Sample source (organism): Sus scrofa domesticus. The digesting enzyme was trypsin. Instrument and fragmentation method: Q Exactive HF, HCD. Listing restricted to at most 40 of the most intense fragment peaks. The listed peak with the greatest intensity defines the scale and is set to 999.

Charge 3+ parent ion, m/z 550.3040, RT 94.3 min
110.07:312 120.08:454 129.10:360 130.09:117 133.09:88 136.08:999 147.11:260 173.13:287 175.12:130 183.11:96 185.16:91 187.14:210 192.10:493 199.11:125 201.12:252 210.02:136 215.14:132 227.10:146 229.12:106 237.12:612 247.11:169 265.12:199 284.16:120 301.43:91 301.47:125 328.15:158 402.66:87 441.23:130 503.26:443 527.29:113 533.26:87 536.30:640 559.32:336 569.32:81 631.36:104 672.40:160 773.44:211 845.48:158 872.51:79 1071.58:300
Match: YTISIPETLKPQMK
Match confidence: strong, 90%
Modifications: none; Theoretical neutral mass: 1647.8906 Da; Error: -0.2 ppm; Cleavages seen: 6 of 13; Organism: Sus scrofa; Order taken from the database: Y1-T2, I3-I5, P6-E7, T8-L9, P11-M13
Assigned peaks: y(1)-H2O at 129.10; y(1)-NH3 at 130.09; imm(Y) at 136.08; y(1) at 147.11; internal IS-CO at 173.13; internal IS-H2O at 183.11; internal TI-CO at 187.14; internal PE-CO at 199.11; internal IS at 201.12; internal TI at 215.14; internal PE at 227.10; a(2) at 237.12; b(2)-H2O at 247.11; b(2) at 265.12; internal PET at 328.15; internal IPET at 441.23; y(4) at 503.26; y(9)-H2O++ at 527.29; y(9)++ at 536.30; internal PETLK at 569.32; y(5) at 631.36; y(7) at 845.48; y(9) at 1071.58